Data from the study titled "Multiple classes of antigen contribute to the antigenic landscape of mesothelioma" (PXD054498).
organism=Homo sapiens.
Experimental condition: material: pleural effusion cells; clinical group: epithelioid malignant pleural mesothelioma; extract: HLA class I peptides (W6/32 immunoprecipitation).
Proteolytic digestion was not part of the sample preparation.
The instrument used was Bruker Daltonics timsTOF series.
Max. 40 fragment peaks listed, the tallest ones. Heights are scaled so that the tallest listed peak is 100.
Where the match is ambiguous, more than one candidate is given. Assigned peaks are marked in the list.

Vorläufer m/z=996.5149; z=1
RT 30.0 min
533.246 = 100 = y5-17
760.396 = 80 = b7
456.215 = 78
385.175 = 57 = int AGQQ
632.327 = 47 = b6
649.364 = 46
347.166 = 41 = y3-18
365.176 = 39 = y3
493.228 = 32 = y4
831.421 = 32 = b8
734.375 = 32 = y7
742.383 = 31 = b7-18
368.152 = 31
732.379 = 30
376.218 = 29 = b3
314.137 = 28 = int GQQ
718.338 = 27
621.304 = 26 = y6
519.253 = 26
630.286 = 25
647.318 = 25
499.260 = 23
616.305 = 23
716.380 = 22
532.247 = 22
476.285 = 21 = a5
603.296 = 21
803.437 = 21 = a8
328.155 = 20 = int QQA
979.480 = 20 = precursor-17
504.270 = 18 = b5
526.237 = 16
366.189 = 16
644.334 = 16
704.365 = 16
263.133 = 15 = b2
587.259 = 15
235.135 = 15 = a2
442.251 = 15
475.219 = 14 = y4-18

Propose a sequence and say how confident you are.
VYIAGQQAF
Confidence in the match: almost certain

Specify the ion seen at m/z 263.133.
The peak at m/z 263.133 is the ion b2, which here means the first 2 residues (VY), charge 1+.

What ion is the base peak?
The ion y5-17 accounts for m/z 533.246: the last 5 residues (GQQAF), charge 1+ after loss of ammonia.

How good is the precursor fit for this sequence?
Taking 996.5149 as the calculated m/z, the error equals 0.0 ppm.

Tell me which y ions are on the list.
y3, y4, y6 and y7.